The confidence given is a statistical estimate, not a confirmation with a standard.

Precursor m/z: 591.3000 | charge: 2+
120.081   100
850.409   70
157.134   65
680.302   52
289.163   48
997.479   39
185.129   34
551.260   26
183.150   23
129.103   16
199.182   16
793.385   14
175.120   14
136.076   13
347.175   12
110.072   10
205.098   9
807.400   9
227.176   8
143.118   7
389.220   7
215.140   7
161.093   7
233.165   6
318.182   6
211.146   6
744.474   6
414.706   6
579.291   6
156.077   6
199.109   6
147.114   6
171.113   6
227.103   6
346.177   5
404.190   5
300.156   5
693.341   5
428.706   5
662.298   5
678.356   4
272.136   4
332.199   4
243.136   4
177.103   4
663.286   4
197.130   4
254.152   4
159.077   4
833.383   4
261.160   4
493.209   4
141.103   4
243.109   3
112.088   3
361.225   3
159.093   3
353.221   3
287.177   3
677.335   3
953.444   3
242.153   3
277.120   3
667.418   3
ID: ALFGIEFDNR
Est. probability: 99%
Monoisotopic mass: 1180.5877 Da | Mass error: -1.9 ppm | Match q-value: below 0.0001
Marked peaks: 112.088 = Imm-R-17, 120.081 = Imm-F, 143.118 = internal GI-28, 157.134 = a2, 171.113 = internal GI, 175.120 = y1, 177.103 = internal FG-28, 185.129 = b2, 205.098 = internal FG, 215.140 = internal IE-28, 233.165 = internal LF-28, 243.136 = internal IE, 261.160 = internal LF, 272.136 = y2-17, 277.120 = internal EF, 289.163 = y2, 300.156 = internal GIE, 318.182 = internal LFG, 332.199 = b3, 361.225 = a4, 389.220 = b4, 404.190 = y3, 551.260 = y4, 662.298 = y5-18, 680.302 = y5, 793.385 = y6, 833.383 = y7-17, 850.409 = y7, 997.479 = y8

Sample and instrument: Digestion enzyme: trypsin. Note that fragmentation was by HCD.